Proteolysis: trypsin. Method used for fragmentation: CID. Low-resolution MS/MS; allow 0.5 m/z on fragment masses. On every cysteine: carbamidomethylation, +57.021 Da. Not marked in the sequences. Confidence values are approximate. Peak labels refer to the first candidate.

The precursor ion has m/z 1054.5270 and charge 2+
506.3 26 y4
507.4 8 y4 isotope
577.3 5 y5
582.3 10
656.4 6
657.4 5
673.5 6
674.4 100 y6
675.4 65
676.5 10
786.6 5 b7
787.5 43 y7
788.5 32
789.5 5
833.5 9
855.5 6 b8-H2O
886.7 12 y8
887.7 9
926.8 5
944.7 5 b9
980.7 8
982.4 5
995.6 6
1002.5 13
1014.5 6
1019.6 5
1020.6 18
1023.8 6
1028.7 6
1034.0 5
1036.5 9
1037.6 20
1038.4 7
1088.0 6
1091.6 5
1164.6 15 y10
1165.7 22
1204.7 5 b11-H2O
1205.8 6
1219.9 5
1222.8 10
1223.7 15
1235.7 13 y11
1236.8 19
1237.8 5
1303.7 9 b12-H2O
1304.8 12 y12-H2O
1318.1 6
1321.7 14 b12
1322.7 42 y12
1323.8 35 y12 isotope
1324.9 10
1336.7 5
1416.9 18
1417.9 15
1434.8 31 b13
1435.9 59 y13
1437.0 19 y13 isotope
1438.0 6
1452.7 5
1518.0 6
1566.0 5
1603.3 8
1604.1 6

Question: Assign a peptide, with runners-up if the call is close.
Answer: LVSEDELSADYVIPAPFDK (0.99)

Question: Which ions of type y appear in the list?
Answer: y4, y5, y6, y7, y8, y10, y11, y12 and y13.

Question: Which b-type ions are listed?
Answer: b7, b9, b12 and b13.